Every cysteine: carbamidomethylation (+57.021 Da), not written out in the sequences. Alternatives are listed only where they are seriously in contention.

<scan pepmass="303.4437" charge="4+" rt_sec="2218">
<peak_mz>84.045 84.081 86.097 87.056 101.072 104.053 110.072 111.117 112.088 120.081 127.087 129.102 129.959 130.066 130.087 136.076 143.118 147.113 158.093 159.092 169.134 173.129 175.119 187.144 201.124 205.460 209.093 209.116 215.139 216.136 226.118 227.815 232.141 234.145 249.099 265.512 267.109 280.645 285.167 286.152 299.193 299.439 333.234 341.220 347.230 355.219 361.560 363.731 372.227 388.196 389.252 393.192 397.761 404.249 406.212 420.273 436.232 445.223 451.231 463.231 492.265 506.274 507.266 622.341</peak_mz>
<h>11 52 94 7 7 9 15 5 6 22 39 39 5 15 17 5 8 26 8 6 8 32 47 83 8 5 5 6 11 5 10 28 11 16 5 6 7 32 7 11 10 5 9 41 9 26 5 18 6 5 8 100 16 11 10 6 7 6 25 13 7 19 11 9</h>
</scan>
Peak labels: {"y1": 147.113, "y3": 389.252, "b4^3": 175.119, "b5^2": 355.219, "y1-H2O": 129.102, "y1-NH3": 130.087, "y3-NH3": 372.227, "b2-NH3^2": 127.087, "prec-NH3^4": 299.193, "immonium K-NH3": 84.081, "immonium L/I": 86.097, "immonium N": 87.056, "immonium R-NH3": 112.088, "immonium W": 159.092}
Candidate peptides:
- RIRPWINKK	95%
Modifications: none
Chemical formula: C56H95N19O11
Error: -0.1 ppm
Bond coverage: 4 of 8
Observed mass: 1209.746 Da

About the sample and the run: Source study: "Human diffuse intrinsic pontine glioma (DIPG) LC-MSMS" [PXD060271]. Taxonomy: Homo sapiens. The proteins underwent trypsin digestion. Instrument used: Q Exactive HF. Fragmentation used: HCD.